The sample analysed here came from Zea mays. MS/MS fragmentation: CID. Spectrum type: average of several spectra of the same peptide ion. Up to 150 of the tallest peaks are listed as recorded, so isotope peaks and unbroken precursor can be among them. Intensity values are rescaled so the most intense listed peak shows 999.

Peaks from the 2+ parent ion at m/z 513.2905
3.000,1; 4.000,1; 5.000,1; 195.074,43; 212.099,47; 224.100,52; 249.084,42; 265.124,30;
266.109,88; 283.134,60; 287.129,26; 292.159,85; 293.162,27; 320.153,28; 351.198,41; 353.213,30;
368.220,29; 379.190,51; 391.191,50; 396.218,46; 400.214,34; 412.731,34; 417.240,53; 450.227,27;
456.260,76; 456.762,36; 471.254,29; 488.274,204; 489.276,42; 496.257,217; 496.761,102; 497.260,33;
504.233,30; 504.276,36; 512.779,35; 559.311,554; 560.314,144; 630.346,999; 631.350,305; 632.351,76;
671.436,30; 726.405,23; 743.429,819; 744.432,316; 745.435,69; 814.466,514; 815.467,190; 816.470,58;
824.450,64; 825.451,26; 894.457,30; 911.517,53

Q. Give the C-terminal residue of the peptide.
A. It is arginine (R).

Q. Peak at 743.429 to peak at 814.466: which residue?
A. The gap comes to 71.037. The residue that fits is alanine (A), residue mass 71.037.

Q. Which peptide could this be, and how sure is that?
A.
1. NPALAAALER (99%)

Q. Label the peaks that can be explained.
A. 195.07: b2-17; 212.10: b2; 265.12: b3-18; 266.11: b3-17; 283.13: b3; 287.13: y2-17; 353.21: internal PALA; 368.22: a4; 379.19: b4-17; 396.22: b4; 400.21: y3-17; 417.24: y3; 450.23: b5-17; 456.26: y9(2+); 456.76: y9(2+) M+1; 471.25: y4-17; 488.27: y4; 489.28: y4 M+1; 504.28: prec-18(2+); 559.31: y5; 560.31: y5 M+1; 630.35: y6; 631.35: y6 M+1; 632.35: y6 M+2; 726.41: y7-17; 743.43: y7; 744.43: y7 M+1; 745.44: y7 M+2; 814.47: y8; 815.47: y8 M+1; 816.47: y8 M+2; 911.52: y9

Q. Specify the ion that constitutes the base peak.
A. That's y6 at m/z 630.346, in other words the last 6 residues (AAALER), charge 1+.

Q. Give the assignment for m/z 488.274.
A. That's y4 at m/z 488.274, in other words the last 4 residues (ALER), charge 1+.

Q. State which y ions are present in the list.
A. y3, y4, y5, y6, y7, y8 and y9.